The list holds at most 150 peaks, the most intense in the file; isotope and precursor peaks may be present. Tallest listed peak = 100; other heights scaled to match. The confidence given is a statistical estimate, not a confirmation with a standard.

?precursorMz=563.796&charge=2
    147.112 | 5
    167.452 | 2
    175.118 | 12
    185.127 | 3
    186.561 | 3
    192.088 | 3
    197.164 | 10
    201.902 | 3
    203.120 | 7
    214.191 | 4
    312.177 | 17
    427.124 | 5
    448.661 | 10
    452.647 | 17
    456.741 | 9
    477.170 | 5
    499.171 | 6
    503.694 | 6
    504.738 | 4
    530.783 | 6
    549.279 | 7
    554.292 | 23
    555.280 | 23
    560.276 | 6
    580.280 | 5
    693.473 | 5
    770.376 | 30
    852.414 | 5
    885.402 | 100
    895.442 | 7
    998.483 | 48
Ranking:
1. KIDSELEHR (0.99)
Monoisotopic mass: 1125.5778 Da | Observed mass: 1125.577 Da | Residues whose order the peaks leave open: S4-E7
Identified fragments:
175.118,y1+
312.177,y2+
770.376,y6+
885.402,y7+
998.483,y8+
214.191,a2+
555.280,precursor-NH3++

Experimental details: Sample organism: Arabidopsis thaliana. Experimental condition: strain: PSB-D cell culture; material: cell suspension culture cells. The digest was prepared with trypsin. Tandem mass spectra were obtained on Q Exactive.